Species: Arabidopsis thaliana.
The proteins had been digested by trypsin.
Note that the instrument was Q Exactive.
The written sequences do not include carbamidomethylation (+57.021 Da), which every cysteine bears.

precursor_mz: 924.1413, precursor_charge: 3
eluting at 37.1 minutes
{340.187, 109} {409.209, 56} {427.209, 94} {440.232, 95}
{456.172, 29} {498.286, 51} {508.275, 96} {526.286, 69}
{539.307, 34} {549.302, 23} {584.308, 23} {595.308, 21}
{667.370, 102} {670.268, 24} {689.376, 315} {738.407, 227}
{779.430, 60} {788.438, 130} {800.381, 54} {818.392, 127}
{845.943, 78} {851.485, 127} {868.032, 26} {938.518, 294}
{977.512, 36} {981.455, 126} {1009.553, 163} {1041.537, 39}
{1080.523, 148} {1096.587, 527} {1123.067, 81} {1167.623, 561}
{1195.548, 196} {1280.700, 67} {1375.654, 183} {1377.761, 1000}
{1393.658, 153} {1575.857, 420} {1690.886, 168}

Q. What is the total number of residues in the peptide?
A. Its length is 26 residues.

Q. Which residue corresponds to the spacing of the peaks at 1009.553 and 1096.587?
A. Subtraction gives 87.034, which matches the residue mass of serine (S) (87.032).

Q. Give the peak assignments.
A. 440.232: y4, 539.307: y5 +V, 667.370: y6 +Q, 738.407: y7 +A, 851.485: y8 +I, 938.518: y9 +S, 1009.553: y10 +A, 1096.587: y11 +S, 1167.623: y12 +A, 584.308: y12^2, 1280.700: y13 +I, 1377.761: y14 +P, 689.376: y14^2, 1575.857: y16 +PT, 788.438: y16^2, 1690.886: y17 +D, 845.943: y17^2, 1041.537: y20^2 +EYV, 1123.067: y21^2 +Y, 340.187: b3 +PIE, 526.286: b5 +SV, 818.392: b7 +YE, 981.455: b8 +Y, 1080.523: b9 +V, 1195.548: b10 +D, 1393.658: b12 +PT, 779.430: y16-H2O^2, 409.209: b4-H2O, 508.275: b5-H2O, 800.381: b7-H2O, 1375.654: b12-H2O

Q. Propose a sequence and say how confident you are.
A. PIESVYEYVDPTPIASASIAQVHGAR
Confidence in the match: 0.99

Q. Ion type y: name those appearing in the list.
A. y4, y5, y6, y7, y8, y9, y10, y11, y12, y13, y14, y16, y17, y20 and y21.

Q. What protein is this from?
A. Uncharacterized aarF domain-containing protein kinase At5g05200, chloroplastic (At5g05200, Q9ASX5), residues 188 to 213 (shared; other genes: 2).

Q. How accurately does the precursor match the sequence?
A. Referenced to the computed m/z of 924.1397, the error is +1.7 ppm.